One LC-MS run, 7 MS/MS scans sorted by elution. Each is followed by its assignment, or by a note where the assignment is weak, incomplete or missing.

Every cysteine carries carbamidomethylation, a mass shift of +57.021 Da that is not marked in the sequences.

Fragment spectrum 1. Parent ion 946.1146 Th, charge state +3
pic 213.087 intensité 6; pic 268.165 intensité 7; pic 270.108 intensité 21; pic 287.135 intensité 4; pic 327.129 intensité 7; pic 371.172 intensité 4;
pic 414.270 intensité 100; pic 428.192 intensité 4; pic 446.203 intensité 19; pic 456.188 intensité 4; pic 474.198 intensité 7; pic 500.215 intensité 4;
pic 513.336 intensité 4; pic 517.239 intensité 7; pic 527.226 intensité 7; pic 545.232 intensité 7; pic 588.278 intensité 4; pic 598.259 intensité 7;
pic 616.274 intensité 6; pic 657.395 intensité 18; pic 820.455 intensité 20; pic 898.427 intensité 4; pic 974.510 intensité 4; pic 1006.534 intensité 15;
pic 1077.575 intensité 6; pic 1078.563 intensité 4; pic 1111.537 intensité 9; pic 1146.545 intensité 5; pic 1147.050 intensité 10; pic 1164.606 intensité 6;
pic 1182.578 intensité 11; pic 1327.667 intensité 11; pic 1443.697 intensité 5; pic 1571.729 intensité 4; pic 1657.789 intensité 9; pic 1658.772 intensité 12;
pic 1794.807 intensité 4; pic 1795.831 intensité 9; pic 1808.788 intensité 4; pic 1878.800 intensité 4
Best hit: GPN[+0.9840]GFAAGVAAQHSQDYSAWYGSVPGLK [0.99]
Bonds covered: 14 of 27
From protein: Pyruvate dehydrogenase E1 component subunit beta (SMACR_01215, A0A8S8ZN94)
Fragment ions: y4 at 414.270 | b3 at 270.108 | y8 at 820.455 | a5 at 446.203 | y7 at 657.395 | y9 at 1006.534 | y12 at 1327.667 | y22(2+) M+1 at 1147.050 | y15 at 1657.789 | b7-H2O at 598.259 | b4 at 327.129 | b5 at 474.198 | b6 at 545.232 | a6 at 517.239 | b6-H2O at 527.226 | int(PGL) at 268.165 | y11 at 1164.606 | y10 at 1077.575 | int(PN[+0.9840]) at 213.087 | b7 at 616.274 | y22(2+) at 1146.545 | y5 at 513.336 | b5-H2O at 456.188 | a7 at 588.278

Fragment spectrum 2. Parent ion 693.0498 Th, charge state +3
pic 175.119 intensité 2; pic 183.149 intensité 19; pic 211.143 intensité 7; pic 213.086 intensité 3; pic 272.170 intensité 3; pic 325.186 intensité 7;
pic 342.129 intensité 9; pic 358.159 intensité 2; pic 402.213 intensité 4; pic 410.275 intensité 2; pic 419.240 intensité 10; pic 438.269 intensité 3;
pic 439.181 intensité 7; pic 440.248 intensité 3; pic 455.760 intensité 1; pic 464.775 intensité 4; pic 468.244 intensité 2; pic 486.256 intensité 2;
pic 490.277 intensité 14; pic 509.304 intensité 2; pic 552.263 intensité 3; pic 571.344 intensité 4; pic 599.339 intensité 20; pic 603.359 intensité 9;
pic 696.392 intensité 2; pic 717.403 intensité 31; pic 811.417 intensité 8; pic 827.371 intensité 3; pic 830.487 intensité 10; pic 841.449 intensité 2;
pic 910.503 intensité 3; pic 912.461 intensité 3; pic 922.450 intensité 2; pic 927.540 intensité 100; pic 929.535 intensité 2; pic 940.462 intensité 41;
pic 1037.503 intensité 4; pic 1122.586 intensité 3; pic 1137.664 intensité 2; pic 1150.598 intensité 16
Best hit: KIEDIPDEPIPLNLAPFR [0.99]
Bonds covered: 12 of 17
From protein: Glycylpeptide N-tetradecanoyltransferase (SMACR_07452, A0A8S8ZCQ8)
Fragment ions: y8 at 927.540 | b8 at 940.462 | y6 at 717.403 | b5 at 599.339 | int(IP-CO) at 183.149 | b10 at 1150.598 | y4 at 490.277 | y3 at 419.240 | y7 at 830.487 | int(PDE) at 342.129 | y5 at 603.359 | b7 at 811.417 | int(PLN) at 325.186 | int(PDEP) at 439.181 | int(IP) at 211.143 | a5 at 571.344 | y3-NH3 at 402.213 | int(PDEPI) at 552.263 | int(PD) at 213.086 | a8 at 912.461 | int(IPLN) at 438.269 | y1 at 175.119 | b4 at 486.256 | b8-H2O at 922.450 | int(PLNLA) at 509.304 | b6 at 696.392 | b4-H2O at 468.244 | int(IED) at 358.159 | y8-NH3(2+) at 455.760

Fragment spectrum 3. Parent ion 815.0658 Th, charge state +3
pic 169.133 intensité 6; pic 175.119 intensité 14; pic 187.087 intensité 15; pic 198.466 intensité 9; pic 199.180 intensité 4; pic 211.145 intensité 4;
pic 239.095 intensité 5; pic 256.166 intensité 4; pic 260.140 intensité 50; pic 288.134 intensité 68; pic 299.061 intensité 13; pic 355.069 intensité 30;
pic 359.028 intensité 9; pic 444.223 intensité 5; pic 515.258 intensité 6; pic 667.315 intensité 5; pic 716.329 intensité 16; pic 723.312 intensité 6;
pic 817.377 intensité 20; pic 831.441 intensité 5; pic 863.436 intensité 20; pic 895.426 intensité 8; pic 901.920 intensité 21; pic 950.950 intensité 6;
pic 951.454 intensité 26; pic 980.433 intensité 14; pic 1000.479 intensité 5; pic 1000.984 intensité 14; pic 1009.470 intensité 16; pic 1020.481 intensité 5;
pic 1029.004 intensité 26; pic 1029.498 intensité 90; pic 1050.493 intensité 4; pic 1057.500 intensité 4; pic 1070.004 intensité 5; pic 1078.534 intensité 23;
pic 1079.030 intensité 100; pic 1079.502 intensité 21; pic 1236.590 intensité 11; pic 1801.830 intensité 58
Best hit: TWVGVVPAWTQFGEPVAGSYNR with a sodium ion in place of a proton (+21.982 Da) (unlocalised) [0.40] / something else [0.60]
Fragment ions: b2 at 288.134 | y16 at 1801.830 | a2 at 260.140 | y19(2+) at 1029.004 | y20(2+) at 1078.534 | y14(2+) at 817.377 | y8 at 863.436 | y1 at 175.119 | y17(2+) at 950.950 | y6 at 667.315 | y19-NH3(2+) at 1020.481 | b4 at 444.223 | y20-NH3(2+) at 1070.004 | y18(2+) at 1000.479 | int(VGV) at 256.166

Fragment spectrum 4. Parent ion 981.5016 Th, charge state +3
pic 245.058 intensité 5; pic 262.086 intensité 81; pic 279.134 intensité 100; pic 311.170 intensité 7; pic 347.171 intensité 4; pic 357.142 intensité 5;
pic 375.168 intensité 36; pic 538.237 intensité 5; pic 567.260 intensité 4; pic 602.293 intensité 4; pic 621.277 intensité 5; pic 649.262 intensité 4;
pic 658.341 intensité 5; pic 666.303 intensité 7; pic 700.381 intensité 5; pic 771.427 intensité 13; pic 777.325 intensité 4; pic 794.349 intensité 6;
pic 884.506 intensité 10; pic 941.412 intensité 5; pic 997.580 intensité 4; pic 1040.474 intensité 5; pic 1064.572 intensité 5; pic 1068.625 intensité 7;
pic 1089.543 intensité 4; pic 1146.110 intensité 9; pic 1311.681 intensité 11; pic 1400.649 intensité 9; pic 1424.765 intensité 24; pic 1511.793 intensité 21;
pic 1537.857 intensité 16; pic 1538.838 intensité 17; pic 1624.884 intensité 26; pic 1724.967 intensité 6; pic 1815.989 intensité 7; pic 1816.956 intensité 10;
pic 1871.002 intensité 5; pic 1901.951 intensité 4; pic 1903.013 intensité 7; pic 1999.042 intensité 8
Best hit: NM[+15.9949]IYGAGAFVSPGDSLAIIAHHAQLIPY [0.90]
Bonds covered: 9 of 27
From protein: Phosphoglucomutase (SMACR_04221, A0A8S8ZTC5)
Fragment ions: y2 at 279.134 | b2 at 262.086 | b3 at 375.168 | y17 at 1815.989 | b6 at 666.303 | b3-CH4SO at 311.170 | y18 at 1903.013 | b8 at 794.349 | b2-NH3 at 245.058 | int(SPGD) at 357.142 | b10 at 1040.474 | b9 at 941.412 | b4 at 538.237 | b6-NH3 at 649.262 | b6-CH4SO at 602.293 | a3 at 347.171 | b8-NH3 at 777.325

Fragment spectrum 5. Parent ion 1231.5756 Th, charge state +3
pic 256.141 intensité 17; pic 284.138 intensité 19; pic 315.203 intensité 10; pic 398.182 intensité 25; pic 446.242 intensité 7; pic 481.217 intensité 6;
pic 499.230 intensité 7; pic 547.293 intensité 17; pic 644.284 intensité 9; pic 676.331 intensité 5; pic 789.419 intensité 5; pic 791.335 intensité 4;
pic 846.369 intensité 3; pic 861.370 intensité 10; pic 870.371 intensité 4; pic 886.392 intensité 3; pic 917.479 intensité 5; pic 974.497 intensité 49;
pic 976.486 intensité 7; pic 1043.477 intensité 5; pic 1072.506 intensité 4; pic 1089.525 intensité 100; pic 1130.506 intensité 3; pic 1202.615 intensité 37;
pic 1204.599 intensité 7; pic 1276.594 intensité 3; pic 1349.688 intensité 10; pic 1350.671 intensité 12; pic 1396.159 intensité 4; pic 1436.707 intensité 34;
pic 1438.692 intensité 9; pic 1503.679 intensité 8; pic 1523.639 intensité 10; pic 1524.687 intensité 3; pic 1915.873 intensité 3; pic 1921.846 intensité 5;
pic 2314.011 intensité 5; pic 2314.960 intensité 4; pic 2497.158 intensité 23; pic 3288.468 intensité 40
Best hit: EIYPWNTYEPDRFSEESLSFLN[+0.9840]GQLETMAPK [0.90]
Bonds covered: 11 of 30
From protein: SET domain-containing protein (SMACR_08107, A0A8S8ZB36)
Fragment ions: y10 at 1089.525 | y9 at 974.497 | y11 at 1202.615 | y13 at 1436.707 | int(PWN) at 398.182 | int(PW) at 284.138 | y5 at 547.293 | y12 at 1349.688 | y3 at 315.203 | int(PWNT) at 499.230 | y4 at 446.242 | y6 at 676.331 | y7 at 789.419 | y8 at 917.479 | int(PWNTYE) at 791.335 | y10-NH3 at 1072.506

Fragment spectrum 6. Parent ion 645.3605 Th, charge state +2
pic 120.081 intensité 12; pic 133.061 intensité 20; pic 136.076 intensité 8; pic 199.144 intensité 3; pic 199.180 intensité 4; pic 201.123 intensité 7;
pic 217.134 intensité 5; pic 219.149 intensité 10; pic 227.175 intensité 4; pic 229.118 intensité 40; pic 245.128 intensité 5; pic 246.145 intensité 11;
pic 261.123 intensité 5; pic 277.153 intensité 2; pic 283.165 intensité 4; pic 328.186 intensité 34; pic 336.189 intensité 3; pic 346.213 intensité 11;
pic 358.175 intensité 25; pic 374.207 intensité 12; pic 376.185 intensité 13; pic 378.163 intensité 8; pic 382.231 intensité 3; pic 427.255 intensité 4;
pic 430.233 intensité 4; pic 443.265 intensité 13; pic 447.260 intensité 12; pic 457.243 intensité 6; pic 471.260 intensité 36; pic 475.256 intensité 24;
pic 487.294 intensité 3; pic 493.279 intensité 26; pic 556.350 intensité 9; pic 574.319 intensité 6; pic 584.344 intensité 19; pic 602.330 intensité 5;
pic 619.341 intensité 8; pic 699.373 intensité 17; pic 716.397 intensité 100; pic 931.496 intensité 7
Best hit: VEVFVPPYLLN [0.99]
Bonds covered: 8 of 10
From protein: WSC domain-containing protein (SMACR_04850, A0A8S8ZXU5)
Fragment ions: y6 at 716.397 | b2 at 229.118 | int(PPYL) at 471.260 | b3 at 328.186 | int(PPY) at 358.175 | b4 at 475.256 | y1 at 133.061 | int(PPYLL) at 584.344 | y6-NH3 at 699.373 | int(VFVP) at 443.265 | int(EVF) at 376.185 | a4 at 447.260 | immonium F at 120.081 | int(PYL) at 374.207 | y2 at 246.145 | int(VFV) at 346.213 | immonium Y at 136.076 | y5 at 619.341 | b8 at 931.496 | a2 at 201.123 | b4-H2O at 457.243 | b5 at 574.319 | int(PY) at 261.123 | int(LL) at 227.175 | int(LL-CO) at 199.180 | int(PYLL) at 487.294 | int(YL) at 277.153

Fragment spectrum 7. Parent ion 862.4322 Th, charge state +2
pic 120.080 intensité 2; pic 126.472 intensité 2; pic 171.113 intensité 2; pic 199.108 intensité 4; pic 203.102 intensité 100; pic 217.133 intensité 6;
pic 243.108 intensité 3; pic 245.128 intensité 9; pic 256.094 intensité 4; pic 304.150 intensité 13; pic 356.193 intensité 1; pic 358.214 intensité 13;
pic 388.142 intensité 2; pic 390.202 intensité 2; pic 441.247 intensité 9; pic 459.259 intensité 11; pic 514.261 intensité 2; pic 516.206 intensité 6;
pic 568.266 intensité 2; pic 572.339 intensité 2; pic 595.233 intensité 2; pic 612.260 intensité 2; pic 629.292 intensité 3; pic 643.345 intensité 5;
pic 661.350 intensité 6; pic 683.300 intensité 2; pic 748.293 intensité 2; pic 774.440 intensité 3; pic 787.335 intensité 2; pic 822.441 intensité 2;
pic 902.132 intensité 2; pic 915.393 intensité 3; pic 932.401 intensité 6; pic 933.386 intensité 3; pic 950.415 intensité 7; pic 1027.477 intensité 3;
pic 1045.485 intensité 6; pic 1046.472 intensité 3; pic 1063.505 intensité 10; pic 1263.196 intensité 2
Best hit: DSANQLASYLPFLTPS [0.90]
Bonds covered: 7 of 15
From protein: Glycoside hydrolase family 125 protein (SMACR_07631, A0A8S8ZT88)
Fragment ions: y2 at 203.102 | y3 at 304.150 | int(LPF) at 358.214 | int(PFLT) at 459.259 | b10 at 1063.505 | int(PF) at 245.128 | b9 at 950.415 | y6 at 661.350 | b9-H2O at 932.401 | b10-H2O at 1045.485 | int(PF-CO) at 217.133 | b5 at 516.206 | y6-H2O at 643.345 | int(TP) at 199.108 | b3-H2O at 256.094 | b10-NH3 at 1046.472 | y7 at 774.440 | int(NQ) at 243.108 | b6 at 629.292 | b9-NH3 at 933.386 | b7-NH3 at 683.300 | immonium F at 120.080 | b4 at 388.142 | b6-NH3 at 612.260 | int(TP-CO) at 171.113 | int(NQL) at 356.193

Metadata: This one is from Sordaria macrospora. Sample conditions: strain: R19027 (wild type); genotype: wild type; genome: PRJNA391581; material: mycelium; time: 7 days; medium: BMM liquid medium; method: trypsin digestion, pH 8. Digestion protease: trypsin.